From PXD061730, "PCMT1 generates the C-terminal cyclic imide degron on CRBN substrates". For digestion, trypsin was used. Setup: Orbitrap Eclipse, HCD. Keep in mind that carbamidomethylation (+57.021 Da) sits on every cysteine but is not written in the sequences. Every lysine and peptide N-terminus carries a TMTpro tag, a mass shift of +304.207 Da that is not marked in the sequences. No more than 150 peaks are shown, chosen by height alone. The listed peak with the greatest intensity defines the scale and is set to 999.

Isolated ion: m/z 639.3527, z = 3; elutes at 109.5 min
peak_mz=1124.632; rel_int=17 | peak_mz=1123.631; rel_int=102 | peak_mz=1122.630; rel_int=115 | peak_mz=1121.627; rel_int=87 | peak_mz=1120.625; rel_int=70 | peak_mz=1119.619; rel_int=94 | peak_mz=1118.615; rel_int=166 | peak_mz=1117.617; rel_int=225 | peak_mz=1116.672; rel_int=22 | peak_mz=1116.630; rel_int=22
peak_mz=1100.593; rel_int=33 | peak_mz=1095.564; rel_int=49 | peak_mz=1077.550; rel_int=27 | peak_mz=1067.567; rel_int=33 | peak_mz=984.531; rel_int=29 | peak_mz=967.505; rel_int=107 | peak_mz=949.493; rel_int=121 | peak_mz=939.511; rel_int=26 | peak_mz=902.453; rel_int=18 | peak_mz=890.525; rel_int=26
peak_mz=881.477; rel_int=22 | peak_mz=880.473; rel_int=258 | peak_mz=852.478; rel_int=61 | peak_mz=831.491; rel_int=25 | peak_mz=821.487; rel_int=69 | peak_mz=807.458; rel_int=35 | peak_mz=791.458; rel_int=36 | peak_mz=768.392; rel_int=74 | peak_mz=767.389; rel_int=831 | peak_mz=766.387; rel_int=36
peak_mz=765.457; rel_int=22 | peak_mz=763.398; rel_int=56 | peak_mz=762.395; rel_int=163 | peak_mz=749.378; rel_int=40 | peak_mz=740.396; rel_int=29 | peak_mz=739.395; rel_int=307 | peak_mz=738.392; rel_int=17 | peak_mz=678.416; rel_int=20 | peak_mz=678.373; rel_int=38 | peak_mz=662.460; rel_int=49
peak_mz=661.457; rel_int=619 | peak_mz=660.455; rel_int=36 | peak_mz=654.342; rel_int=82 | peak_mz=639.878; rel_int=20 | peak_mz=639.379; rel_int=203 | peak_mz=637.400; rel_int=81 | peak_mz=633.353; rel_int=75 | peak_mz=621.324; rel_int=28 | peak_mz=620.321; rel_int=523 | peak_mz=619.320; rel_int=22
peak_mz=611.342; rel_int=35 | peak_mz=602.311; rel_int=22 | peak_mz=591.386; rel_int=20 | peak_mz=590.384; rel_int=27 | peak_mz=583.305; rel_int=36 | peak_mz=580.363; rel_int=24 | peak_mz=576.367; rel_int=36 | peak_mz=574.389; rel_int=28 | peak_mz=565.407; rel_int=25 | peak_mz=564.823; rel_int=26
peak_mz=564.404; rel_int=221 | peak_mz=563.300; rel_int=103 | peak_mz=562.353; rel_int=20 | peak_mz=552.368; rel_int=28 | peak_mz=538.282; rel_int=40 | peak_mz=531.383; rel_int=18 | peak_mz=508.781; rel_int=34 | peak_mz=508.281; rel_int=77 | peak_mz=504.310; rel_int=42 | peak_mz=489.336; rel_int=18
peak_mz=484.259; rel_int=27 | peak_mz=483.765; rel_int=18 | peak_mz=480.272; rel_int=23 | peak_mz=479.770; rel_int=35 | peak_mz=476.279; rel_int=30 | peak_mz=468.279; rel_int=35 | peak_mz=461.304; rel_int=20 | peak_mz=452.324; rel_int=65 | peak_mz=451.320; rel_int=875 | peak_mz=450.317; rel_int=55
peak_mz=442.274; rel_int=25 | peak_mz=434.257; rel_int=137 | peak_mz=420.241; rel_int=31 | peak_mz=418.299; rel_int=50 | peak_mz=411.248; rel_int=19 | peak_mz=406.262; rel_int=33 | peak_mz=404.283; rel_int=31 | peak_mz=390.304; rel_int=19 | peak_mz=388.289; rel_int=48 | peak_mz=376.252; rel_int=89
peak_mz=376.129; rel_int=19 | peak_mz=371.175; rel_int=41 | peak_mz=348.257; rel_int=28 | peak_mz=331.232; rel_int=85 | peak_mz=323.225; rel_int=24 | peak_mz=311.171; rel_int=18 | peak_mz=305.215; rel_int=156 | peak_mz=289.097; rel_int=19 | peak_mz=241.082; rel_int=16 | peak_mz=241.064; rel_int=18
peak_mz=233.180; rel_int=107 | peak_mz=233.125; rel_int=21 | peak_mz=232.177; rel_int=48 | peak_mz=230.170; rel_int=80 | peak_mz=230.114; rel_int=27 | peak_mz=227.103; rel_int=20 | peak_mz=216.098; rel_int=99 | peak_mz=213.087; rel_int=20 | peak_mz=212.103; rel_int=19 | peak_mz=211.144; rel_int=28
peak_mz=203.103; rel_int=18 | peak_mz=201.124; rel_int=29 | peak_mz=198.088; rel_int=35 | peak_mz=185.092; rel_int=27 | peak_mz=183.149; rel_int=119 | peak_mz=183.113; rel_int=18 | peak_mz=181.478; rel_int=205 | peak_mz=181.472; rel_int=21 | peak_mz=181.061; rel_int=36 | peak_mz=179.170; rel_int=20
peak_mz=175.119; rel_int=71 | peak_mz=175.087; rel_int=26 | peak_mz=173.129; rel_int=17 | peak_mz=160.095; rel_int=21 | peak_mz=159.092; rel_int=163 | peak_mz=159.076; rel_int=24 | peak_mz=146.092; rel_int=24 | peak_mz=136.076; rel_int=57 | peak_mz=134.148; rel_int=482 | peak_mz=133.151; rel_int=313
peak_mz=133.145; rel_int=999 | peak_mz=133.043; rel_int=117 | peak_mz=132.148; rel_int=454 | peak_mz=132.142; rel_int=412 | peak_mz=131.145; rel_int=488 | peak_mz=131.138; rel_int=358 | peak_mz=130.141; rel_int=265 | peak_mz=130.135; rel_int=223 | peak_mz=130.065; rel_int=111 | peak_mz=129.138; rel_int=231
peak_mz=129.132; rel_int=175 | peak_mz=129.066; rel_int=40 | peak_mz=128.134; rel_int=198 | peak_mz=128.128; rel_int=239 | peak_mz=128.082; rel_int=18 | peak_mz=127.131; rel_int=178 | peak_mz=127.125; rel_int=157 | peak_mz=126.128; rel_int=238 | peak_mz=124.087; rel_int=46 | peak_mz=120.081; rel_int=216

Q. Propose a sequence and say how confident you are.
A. EEGFLSQCPIK - 99%

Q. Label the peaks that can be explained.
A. imm F = 120.081 | tag reporter = 126.128 | tag reporter = 127.125 | tag reporter = 127.131 | tag reporter = 128.128 | tag reporter = 128.134 | tag reporter = 129.132 | tag reporter = 129.138 | tag reporter = 130.135 | tag reporter = 130.141 | tag reporter = 131.138 | tag reporter = 131.145 | tag reporter = 132.142 | tag reporter = 132.148 | imm C(cam) = 133.043 | tag reporter = 133.145 | tag reporter = 133.151 | tag reporter = 134.148 | internal LS-CO = 173.129 | internal LS-H2O = 183.113 | internal PI-CO = 183.149 | internal SQ-H2O = 198.088 | internal LS = 201.124 | internal PI = 211.144 | internal SQ = 216.098 | internal QC = 289.097 | intact tag = 305.215 | y3^2 = 331.232 | internal CPI = 371.175 | internal SQC = 376.129 | a1 = 406.262 | y4^2 = 411.248 | b1 = 434.257 | y1 = 451.320 | y1 M+1 = 452.324 | b2 = 563.300 | y2 = 564.404 | y2 M+1 = 565.407 | b3-H2O = 602.311 | b3 = 620.321 | b3 M+1 = 621.324 | parent-H2O^3 = 633.353 | y3 = 661.457 | y3 M+1 = 662.460 | a4 = 739.395 | a4 M+1 = 740.396 | b4-H2O = 749.378 | b4 = 767.389 | b4 M+1 = 768.392 | y4 = 821.487 | a5 = 852.478 | b5 = 880.473 | b5 M+1 = 881.477 | a6 = 939.511 | b6-H2O = 949.493 | b6 = 967.505 | a7 = 1067.567 | b7-H2O = 1077.550 | b7 = 1095.564

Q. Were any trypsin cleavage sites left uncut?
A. No.

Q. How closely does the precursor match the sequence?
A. Calc. m/z 639.3530, error -0.4 ppm.